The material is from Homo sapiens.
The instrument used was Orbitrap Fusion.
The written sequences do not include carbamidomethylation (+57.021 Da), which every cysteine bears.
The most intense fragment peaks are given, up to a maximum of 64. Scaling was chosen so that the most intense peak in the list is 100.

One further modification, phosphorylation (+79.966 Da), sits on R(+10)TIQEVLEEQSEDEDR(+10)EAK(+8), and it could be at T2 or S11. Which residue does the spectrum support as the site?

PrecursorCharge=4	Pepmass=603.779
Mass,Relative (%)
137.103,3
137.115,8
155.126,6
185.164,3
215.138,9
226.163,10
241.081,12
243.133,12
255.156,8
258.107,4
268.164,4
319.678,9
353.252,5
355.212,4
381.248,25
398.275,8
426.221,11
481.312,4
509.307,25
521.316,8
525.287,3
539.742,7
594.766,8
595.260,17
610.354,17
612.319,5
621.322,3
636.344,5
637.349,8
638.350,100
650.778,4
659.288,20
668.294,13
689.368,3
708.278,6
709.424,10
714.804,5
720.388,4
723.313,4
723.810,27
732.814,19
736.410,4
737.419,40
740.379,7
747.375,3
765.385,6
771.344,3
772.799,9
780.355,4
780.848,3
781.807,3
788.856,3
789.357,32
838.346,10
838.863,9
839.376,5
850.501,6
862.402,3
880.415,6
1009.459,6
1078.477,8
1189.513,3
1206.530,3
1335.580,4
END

S11 fits b4 at 509.307, b5 at 638.350 and b6 at 737.419; the alternative, T2, fails to. Localized to S11: R(+10)TIQEVLEEQS(ph)EDEDR(+10)EAK(+8).

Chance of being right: 0.99
What each peak is:
| m/z | ion |
|---|---|
| 638.350 | b5 |
| 737.419 | b6 |
| 789.357 | y13-H3PO4^2 |
| 509.307 | b4 |
| 381.248 | b3 |
| 732.814 | y12-H3PO4^2 |
| 610.354 | a5 |
| 668.294 | y11-H3PO4^2 |
| 243.133 | int LE |
| 838.346 | y13^2 |
| 709.424 | a6 |
| 226.163 | y2 |
| 215.138 | int TI |
| 319.678 | b5^2 |
| 772.799 | y12-H2O^2 |
| 255.156 | b4^2 |
| 521.316 | y4 |
| 137.115 | y1-H2O |
| 1078.477 | y9-H3PO4 |
| 539.742 | y9-H3PO4^2 |
| 765.385 | y6 |
| 880.415 | y7 |
| 1009.459 | y8 |
| 850.501 | b7 |
| 155.126 | y1 |
| 708.278 | y11-H2O^2 |
| 353.252 | a3 |
| 636.344 | y5 |
| 258.107 | int QE |
| 268.164 | b2 |
| 1335.580 | y11-H3PO4 |
| 355.212 | y3 |
| 720.388 | b6-NH3 |
| 481.312 | a4 |
| 621.322 | b5-NH3 |
| 1206.530 | y10-H3PO4 |
| 781.807 | y12^2 |
| 862.402 | y7-H2O |
| 747.375 | y6-H2O |